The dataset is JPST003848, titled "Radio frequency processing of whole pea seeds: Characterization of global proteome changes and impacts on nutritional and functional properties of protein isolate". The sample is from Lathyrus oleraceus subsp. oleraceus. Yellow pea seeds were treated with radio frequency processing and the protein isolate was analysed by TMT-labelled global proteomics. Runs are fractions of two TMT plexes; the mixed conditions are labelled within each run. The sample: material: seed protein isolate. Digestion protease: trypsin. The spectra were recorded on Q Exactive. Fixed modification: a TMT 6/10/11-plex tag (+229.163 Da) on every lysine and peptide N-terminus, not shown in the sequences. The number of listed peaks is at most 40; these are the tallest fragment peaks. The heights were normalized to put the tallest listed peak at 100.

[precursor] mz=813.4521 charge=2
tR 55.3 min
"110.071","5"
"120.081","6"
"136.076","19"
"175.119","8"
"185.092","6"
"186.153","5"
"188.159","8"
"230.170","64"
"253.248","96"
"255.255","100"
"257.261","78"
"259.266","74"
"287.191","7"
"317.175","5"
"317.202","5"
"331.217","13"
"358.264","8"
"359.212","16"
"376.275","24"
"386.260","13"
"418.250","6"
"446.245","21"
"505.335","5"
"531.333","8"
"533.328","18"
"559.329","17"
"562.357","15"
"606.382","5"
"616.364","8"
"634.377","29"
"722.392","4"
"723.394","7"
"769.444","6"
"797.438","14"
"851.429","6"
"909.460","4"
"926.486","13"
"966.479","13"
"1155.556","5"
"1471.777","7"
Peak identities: 376.28 [y1], 562.36 [y2], 359.21 [b1], 446.25 [b2], 559.33 [b3], 722.39 [b4], 851.43 [b5], 358.26 [y1-H2O], 331.22 [a1], 418.25 [a2], 531.33 [a3], 136.08 [Imm-Y], 230.17 [tag ion]
Suggested sequence: ESLYEGGVWK (0.99)
Formula: C70[13C]8H118N14[15N]2O21 | Error: +1.8 ppm | Explained intensity: 29% | Backbone bonds with an ion: 7 of 9 | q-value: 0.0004 | Protein match: E2 ubiquitin-conjugating enzyme (KIW84_041803, A0A9D4XBA9) | Taxon: Pisum sativum | Measured neutral mass: 1624.890 Da